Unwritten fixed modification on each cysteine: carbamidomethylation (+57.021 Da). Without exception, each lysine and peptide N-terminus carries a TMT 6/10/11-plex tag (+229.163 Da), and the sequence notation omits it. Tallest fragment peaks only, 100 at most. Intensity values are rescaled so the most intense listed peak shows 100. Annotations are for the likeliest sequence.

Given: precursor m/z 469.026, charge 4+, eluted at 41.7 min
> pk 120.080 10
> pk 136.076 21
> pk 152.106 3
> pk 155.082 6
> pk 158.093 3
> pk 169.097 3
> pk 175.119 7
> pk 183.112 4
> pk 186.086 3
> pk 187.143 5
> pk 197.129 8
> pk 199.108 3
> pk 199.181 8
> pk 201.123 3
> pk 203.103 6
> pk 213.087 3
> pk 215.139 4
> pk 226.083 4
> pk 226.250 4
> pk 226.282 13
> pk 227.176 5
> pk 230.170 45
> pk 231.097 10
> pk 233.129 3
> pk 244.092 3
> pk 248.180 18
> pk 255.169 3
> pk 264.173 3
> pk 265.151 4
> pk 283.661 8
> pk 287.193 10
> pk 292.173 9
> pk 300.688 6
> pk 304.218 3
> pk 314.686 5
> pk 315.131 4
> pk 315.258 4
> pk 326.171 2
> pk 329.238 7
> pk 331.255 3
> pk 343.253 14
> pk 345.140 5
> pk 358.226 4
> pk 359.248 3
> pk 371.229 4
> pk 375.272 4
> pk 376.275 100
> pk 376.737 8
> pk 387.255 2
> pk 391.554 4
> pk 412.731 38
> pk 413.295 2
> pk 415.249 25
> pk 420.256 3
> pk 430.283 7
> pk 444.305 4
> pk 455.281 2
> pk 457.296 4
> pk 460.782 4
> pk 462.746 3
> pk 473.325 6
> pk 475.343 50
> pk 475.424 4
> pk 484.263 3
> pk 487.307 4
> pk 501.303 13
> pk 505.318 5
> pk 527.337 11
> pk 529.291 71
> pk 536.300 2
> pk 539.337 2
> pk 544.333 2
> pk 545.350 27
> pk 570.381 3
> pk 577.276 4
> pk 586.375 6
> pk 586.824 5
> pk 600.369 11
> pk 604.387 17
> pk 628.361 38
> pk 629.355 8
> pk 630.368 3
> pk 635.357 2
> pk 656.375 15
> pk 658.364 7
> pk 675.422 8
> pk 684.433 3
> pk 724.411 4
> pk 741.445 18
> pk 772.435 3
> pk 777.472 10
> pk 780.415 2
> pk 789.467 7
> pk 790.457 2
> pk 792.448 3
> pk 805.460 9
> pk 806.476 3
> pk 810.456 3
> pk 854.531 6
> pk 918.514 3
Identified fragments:
376.275  y1
475.343  y2
604.387  y3
675.422  y4
789.467  y5
918.514  y6
287.193  b1
415.249  b2
529.291  b3
628.361  b4
741.445  b5
854.531  b6
359.248  y1-NH3
586.375  y3-H2O
772.435  y5-NH3
387.255  a2
501.303  a3
600.369  a4
158.093  int NA-CO
186.086  int NA
187.143  int LT-CO
197.129  int LT-H2O
199.181  int LL-CO
203.103  int TE-CO
213.087  int TE-H2O
215.139  int LT
226.083  int EN-H2O
227.176  int LL
231.097  int TE
244.092  int EN
315.131  int ENA
345.140  int TEN
230.170  intact tag
Top candidate: GQNVLLTENAEVK
ID confidence: 99%
Mods: only the fixed ones
Chemical formula: C76[13C]8H143N19[15N]2O26
Residues whose order the peaks leave open: none

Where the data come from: The sample under study is from Homo sapiens. The sample: strain: SaOS-2; material: osteosarcoma cells; tmt mix: MST4 overexpression and empty vector control, three replicates each. Proteolysis: trypsin. Fragmentation: HCD; instrument: Orbitrap Fusion.